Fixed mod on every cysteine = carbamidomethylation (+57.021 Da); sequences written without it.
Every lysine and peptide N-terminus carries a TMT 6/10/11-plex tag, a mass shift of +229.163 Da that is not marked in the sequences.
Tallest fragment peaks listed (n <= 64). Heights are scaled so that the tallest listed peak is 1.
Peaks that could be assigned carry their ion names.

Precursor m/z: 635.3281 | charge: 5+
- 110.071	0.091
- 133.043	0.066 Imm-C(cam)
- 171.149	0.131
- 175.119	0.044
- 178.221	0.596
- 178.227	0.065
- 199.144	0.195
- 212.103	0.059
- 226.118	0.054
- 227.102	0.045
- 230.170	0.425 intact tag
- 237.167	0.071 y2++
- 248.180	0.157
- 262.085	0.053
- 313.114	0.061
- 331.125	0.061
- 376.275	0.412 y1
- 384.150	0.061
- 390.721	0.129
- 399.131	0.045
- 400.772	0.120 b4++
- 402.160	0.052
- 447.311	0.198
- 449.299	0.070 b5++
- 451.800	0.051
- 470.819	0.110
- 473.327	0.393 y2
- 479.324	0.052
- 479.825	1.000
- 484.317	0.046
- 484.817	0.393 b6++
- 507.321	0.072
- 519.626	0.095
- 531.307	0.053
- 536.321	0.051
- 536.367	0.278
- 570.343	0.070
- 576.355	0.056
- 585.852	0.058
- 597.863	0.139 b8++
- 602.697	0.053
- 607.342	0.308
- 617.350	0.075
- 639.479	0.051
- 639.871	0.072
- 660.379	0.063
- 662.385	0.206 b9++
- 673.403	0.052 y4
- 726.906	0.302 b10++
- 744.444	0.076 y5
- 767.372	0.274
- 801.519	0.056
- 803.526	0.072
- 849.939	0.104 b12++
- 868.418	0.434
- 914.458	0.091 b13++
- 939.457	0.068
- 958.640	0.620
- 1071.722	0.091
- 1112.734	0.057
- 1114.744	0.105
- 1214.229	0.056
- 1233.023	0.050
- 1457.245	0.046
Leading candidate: KAAAPAPEEEMDECEQALAAEPK 0.99
Modified residues: only the fixed ones
Elemental formula: C127[13C]12H225N30[15N]3O46S2
Theoretical neutral mass: 3171.6037 Da
Matched intensity: 31%
Backbone bonds with an ion: 12 of 22
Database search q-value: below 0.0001
Protein: Elongation factor 1-gamma (Eef1g, Q9D8N0)
Location: 253-275
Protein's organism: Mus musculus
Order not shown by the fragments: K1-A4, P7-E8, M11-D12, C14-L18, A20-E21

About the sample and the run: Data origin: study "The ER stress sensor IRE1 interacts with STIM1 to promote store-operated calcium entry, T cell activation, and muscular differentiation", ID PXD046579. This one is from Mus musculus. Sample conditions: strain: mouse embryonic fibroblasts; material: cells; medium: 25 mM glucose medium; extract: Fe-NTA phosphopeptide enrichment; mixed genotypes: IRE1 knockout and IRE1 knockout with IRE1-HA re-expression. Digestion enzyme: trypsin. Spectra were recorded on Orbitrap Fusion Lumos using HCD fragmentation.